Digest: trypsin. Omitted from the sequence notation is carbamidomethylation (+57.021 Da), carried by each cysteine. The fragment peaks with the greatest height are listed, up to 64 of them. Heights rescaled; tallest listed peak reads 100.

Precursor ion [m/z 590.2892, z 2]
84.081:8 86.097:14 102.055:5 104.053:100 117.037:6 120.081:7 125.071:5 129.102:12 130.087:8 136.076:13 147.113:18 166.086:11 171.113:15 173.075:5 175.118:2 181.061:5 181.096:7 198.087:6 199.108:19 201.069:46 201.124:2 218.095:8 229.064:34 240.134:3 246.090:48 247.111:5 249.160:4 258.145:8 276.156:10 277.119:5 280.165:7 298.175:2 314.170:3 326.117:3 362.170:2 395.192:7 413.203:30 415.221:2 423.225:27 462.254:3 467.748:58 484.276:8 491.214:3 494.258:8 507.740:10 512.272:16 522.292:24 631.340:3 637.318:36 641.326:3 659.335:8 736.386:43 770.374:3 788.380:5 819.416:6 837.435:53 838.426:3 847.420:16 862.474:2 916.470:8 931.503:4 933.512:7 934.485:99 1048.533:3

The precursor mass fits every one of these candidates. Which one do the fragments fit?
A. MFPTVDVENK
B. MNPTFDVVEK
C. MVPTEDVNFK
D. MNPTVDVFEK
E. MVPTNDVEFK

D, sequence MNPTVDVFEK.

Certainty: near certain
Fragment ions: y_1 at 147.113 | y_2 at 276.156 | y_3 at 423.225 | y_4 at 522.292 | y_5 at 637.318 | y_6 at 736.386 | y_7 at 837.435 | y_8 at 934.485 | y_8 2+ at 467.748 | y_9 at 1048.533 | b_2 at 246.090 | y_1-H2O at 129.102 | y_1-NH3 at 130.087 | y_2-H2O at 258.145 | y_8-H2O at 916.470 | b_2-NH3 at 229.064 | b_3-NH3 at 326.117 | a_2 at 218.095 | int. PT-CO at 171.113 | int. PT-H2O at 181.096 | int. PT at 199.108 | int. TV at 201.124 | int. FE at 277.119 | int. PTV-H2O at 280.165 | int. PTV at 298.175 | int. VDV at 314.170 | int. DVF at 362.170 | int. PTVD at 413.203 | int. TVDV at 415.221 | int. DVFE at 491.214 | int. PTVDV at 512.272 | immonium K-NH3 at 84.081 | immonium E at 102.055 | immonium M at 104.053 | immonium F at 120.081